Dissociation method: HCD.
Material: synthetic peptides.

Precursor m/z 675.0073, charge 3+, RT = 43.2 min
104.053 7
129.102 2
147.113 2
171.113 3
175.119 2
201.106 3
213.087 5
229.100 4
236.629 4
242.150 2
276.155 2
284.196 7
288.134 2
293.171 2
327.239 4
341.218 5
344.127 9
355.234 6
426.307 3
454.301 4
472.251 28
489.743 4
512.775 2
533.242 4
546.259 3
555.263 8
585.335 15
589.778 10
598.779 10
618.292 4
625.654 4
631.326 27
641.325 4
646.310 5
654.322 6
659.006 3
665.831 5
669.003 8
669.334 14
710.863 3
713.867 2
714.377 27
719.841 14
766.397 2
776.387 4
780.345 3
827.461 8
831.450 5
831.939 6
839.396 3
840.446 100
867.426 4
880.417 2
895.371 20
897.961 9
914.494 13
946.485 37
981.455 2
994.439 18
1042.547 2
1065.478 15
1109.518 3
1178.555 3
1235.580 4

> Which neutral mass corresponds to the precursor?
(m/z − 1.00728) × 3 = 2022.000 Da.

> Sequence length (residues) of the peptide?
17 residues in total.

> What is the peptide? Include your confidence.
MPDPRPWTQSLELPAER
Chance of being right: 99%

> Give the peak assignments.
{"840.446": "y14^2", "946.485": "y16^2", "472.251": "y4", "631.326": "y16^3", "714.377": "y6", "585.335": "y5", "669.334": "precursor-NH3^3", "719.841": "b12^2", "914.494": "y8", "598.779": "b10^2", "589.778": "b10-H2O^2", "897.961": "y15^2", "344.127": "b3", "827.461": "y7", "669.003": "precursor-H2O^3", "555.263": "b9^2", "104.053": "immonium M", "831.939": "y14-NH3^2", "213.087": "int(PD)", "646.310": "b11-H2O^2", "776.387": "b13^2", "236.629": "y4^2", "229.100": "b2", "201.106": "a2", "1109.518": "b9", "546.259": "b9-H2O^2", "766.397": "int(PRPWTQ)", "293.171": "y5^2", "175.119": "y1", "880.417": "b7", "713.867": "y12^2", "288.134": "int(WT)", "981.455": "b8", "512.775": "y9-H2O^2", "1042.547": "y9"}